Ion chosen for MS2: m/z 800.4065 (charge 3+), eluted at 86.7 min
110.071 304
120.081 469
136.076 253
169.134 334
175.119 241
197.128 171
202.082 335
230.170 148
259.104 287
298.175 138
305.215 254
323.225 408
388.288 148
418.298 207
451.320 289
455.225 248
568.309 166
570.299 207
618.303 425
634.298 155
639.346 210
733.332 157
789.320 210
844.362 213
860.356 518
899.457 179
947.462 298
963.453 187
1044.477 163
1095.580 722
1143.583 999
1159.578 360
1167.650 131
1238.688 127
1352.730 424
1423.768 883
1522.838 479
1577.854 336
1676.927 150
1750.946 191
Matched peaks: y1 +R (175.12), y5 (618.30), y6 +D (733.33), y8 +TL (947.46), y10 +PV (1143.58), b2 +NS (202.08), b3 +G (259.10), b9 (789.32), b10 +A (860.36), b12 +IA (1044.48), y14-NH3 (1522.84), int PVT (298.18), int PSGAAA (455.23)
Likeliest peptide: NSGM(+15.99)PSGAAAIAVLPVTLDTPMNR - likely; else NSGMP(+15.99)SGAAAIAVLPVTLDTPMNR - unlikely
Source protein: Dihydropteridine reductase (Qdpr, P11348) | Organism: Rattus norvegicus | Neutral mass: 2398.198 Da

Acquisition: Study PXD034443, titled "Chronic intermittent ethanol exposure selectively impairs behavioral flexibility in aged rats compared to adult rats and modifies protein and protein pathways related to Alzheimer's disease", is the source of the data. Source organism: Rattus norvegicus. Conditions of this sample: material: hippocampus; time: aged (70 weeks old at start); tmt mix: ethanol gavage and water gavage rats; fraction: 24. Proteins were cut into peptides with trypsin. Acquisition was done on Q Exactive HF.